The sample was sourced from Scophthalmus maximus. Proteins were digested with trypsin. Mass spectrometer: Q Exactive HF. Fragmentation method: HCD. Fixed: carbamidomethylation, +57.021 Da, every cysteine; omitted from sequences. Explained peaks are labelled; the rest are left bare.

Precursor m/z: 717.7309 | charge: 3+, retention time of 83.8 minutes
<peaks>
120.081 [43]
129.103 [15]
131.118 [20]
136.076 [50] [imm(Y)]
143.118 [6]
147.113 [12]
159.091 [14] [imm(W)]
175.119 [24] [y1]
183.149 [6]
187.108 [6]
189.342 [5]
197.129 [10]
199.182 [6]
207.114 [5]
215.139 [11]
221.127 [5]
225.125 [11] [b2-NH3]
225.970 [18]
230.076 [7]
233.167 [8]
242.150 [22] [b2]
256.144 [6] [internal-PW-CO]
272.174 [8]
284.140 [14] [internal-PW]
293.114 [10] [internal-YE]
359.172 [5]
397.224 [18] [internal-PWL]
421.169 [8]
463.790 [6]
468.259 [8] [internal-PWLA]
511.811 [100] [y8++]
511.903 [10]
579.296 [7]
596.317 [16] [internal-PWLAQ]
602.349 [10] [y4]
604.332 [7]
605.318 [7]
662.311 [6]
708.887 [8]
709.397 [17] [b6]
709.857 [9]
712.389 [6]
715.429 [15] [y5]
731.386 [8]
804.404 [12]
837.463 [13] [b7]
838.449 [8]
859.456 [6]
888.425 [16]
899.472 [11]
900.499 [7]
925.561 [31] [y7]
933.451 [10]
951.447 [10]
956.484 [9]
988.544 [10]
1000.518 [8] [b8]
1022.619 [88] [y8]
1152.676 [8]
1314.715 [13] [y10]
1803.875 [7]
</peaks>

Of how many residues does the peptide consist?
17 residues long.

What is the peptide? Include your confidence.
LQPWLAQYEPPLLWLQR
Est. probability: 0.98

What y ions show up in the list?
y1, y4, y5, y7, y8 and y10.

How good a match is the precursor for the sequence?
The theoretical value, m/z 717.7298, yields a relative error of +1.5 ppm.

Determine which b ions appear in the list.
b2, b6, b7 and b8.

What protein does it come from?
RETREG1-3/ARL6IP-like N-terminal reticulon-homology domain-containing protein (SMAX5B_002406, A0A2U9AVR1), residues 45 to 61 (other genes whose proteins hold it: 1).